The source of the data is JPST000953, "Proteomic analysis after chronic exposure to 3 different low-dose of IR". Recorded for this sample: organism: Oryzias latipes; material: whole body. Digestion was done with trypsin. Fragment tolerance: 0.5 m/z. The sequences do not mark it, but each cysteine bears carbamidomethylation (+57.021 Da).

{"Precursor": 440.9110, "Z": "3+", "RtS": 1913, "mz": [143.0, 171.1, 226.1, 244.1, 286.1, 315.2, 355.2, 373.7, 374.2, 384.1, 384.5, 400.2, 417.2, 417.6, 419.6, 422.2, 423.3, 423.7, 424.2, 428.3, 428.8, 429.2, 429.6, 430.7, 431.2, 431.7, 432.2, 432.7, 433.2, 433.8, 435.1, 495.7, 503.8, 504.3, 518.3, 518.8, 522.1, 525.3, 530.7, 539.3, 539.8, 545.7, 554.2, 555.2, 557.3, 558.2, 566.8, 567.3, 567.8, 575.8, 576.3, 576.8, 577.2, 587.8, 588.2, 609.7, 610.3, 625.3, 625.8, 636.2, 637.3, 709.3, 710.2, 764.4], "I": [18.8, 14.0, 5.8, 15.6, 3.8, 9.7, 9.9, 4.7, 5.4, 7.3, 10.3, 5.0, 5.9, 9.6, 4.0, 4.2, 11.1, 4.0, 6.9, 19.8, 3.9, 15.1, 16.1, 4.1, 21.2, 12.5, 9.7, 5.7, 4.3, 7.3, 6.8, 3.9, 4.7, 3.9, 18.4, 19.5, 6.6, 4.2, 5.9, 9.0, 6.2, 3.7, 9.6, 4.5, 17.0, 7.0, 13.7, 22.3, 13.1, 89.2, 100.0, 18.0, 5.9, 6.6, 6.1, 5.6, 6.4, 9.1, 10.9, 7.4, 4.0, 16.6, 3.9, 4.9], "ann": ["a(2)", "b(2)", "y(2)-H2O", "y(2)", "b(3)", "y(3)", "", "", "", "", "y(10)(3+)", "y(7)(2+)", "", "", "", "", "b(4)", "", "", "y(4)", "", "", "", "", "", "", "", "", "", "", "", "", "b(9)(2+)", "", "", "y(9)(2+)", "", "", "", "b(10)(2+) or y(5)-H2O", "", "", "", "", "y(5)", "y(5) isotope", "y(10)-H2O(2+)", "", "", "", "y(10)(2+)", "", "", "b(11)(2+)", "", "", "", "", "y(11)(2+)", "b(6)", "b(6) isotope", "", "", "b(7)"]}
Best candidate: AVDHVNKEIAPK
Confidence in the match: 0.99
Alternatives: n/a
Monoisotopic mass: 1319.7197 Da
Explained intensity: 42%
Bonds covered: 11 of 11
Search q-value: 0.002
Stretches of unproven order: none